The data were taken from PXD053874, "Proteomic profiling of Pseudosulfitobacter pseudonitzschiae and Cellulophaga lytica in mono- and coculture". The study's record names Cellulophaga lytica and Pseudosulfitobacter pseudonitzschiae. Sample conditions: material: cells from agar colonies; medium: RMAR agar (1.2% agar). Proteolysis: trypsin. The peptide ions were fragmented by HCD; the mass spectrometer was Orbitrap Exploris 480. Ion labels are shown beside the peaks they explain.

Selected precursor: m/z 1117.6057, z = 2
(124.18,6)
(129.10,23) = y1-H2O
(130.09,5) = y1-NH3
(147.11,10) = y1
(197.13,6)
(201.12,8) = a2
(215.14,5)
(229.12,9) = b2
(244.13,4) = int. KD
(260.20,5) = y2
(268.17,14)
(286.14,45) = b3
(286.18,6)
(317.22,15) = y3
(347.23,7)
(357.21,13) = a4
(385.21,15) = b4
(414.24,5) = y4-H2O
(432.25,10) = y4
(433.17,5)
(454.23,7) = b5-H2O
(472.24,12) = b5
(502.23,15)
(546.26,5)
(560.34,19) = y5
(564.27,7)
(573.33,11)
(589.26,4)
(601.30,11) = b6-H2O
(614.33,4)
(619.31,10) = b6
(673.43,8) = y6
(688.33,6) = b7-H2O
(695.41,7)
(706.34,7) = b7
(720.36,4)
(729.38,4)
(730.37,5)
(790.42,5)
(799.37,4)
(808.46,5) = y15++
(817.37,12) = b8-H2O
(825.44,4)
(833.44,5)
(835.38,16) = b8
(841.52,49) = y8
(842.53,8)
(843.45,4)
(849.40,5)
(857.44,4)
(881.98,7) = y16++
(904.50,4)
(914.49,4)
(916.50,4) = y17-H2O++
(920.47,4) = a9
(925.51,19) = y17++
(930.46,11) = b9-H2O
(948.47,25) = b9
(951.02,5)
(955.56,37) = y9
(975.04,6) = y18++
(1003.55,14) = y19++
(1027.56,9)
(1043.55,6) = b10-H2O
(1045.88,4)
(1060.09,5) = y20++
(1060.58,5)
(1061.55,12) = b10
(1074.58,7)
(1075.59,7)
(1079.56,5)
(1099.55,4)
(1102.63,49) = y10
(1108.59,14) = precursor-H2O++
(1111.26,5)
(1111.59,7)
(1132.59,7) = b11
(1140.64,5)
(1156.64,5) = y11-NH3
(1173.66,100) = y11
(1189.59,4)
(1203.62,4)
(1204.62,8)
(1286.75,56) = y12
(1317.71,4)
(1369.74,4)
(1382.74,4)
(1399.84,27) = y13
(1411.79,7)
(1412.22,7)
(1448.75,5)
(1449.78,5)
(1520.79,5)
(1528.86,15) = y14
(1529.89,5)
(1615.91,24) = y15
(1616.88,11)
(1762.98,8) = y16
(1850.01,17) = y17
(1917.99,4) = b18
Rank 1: DLGVSFSELIAFNPALKDGIK 99%
Modified residues: none; Formula: C103H164N24O31; Matched intensity: 73%; From protein: Peptidoglycan-binding lysin domain protein (Celly_0224, F0RH21)